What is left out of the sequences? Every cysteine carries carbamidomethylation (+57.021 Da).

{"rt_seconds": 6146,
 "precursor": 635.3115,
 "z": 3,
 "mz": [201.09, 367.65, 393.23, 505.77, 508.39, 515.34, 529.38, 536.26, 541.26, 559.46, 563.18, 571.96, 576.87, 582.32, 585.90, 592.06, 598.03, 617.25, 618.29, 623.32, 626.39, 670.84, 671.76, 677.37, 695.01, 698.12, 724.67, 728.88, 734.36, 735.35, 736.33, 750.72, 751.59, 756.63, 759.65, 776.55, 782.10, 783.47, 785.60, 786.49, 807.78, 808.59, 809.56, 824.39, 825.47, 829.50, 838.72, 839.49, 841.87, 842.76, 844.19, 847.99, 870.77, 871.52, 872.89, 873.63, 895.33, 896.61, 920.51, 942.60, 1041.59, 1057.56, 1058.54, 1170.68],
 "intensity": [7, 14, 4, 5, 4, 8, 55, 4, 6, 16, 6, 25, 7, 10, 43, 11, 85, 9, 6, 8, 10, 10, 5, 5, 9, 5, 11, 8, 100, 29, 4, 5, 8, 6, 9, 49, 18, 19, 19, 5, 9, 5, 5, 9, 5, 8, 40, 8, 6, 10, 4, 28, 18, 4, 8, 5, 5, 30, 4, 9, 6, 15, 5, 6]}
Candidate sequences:
  DILDGKYDHIPEDAFR - 0.99
Modifications: none; Chemical formula: C85H126N22O28; Calculated monoisotopic mass: 1902.9112 Da; Error: +0.8 ppm; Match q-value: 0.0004; Species: Staphylococcus aureus; Observed mass: 1902.913 Da
Labelled peaks: 734.36 is y6 | 529.38 is b9++ | 585.90 is b10++ | 838.72 is y14++ | 735.35 is y6 M+1 | 782.10 is y13++ | 559.46 is y14+++ | 1057.56 is b9 | 367.65 is y6++ or y9+++ | 724.67 is y12++ | 829.50 is y7-H2O or y14-H2O++ | 201.09 is a2 | 576.87 is b10-H2O++ | 1170.68 is b10 | 541.26 is y9-H2O++ | 756.63 is b13++ | 1058.54 is b9 M+1 | 508.39 is y4 | 393.23 is y3 | 920.51 is b8

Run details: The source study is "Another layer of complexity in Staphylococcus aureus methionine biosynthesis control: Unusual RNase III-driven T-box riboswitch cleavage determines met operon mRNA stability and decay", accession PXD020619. The analysed material came from Staphylococcus aureus subsp. aureus str. Newman. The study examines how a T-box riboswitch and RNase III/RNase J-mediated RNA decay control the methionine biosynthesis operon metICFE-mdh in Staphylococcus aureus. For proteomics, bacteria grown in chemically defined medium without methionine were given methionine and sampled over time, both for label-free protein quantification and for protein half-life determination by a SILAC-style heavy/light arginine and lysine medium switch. Proteins were proteolysed with trypsin. The experiment used CID for fragmentation. The fragment scans are low resolution (about ±0.5 m/z).